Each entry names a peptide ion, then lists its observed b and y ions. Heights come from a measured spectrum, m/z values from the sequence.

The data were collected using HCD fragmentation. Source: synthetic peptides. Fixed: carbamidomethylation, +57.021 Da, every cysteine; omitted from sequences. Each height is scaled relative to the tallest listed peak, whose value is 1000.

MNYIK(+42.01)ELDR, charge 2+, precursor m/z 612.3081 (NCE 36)
175.12 ... 390 <y1>
246.09 ... 700 <b2>
290.15 ... 80 <y2>
351.69 ... 40 <y5^2+>
403.23 ... 170 <y3>
408.23 ... 30 <y6^2+>
409.15 ... 210 <b3>
489.77 ... 10 <y7^2+>
532.27 ... 290 <y4>
702.38 ... 1000 <y5>
815.46 ... 550 <y6>
978.53 ... 450 <y7>
1092.57 ... 170 <y8>

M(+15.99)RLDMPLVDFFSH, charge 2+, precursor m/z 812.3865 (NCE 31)
156.08 ... 1000 <y1>
243.11 ... 510 <y2>
380.68 ... 50 <b6^2+>
390.18 ... 140 <y3>
437.22 ... 40 <b7^2+>
486.75 ... 50 <b8^2+>
532.25 ... 130 <b4>
537.25 ... 170 <y4>
544.27 ... 50 <b9^2+>
652.27 ... 120 <y5>
663.30 ... 120 <b5>
873.43 ... 60 <b7>
961.48 ... 40 <y8>
972.50 ... 70 <b8>
1087.53 ... 160 <b9>
1092.52 ... 40 <y9>
1234.60 ... 60 <b10>
1381.66 ... 80 <b11>
1468.70 ... 70 <b12>

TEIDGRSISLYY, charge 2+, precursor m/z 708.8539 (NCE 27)
182.08 ... 210 <y1>
231.10 ... 330 <b2>
344.18 ... 30 <b3>
345.14 ... 530 <y2>
436.73 ... 10 <b8^2+>
458.23 ... 10 <y3>
459.21 ... 20 <b4>
480.24 ... 80 <b9^2+>
536.79 ... 60 <b10^2+>
545.26 ... 10 <y4>
618.32 ... 30 <b11^2+>
672.33 ... 30 <b6>
759.36 ... 30 <b7>
872.45 ... 160 <b8>
958.50 ... 90 <y8>
959.48 ... 260 <b9>
1072.56 ... 1000 <b10>
1186.61 ... 240 <y10>
1235.63 ... 230 <b11>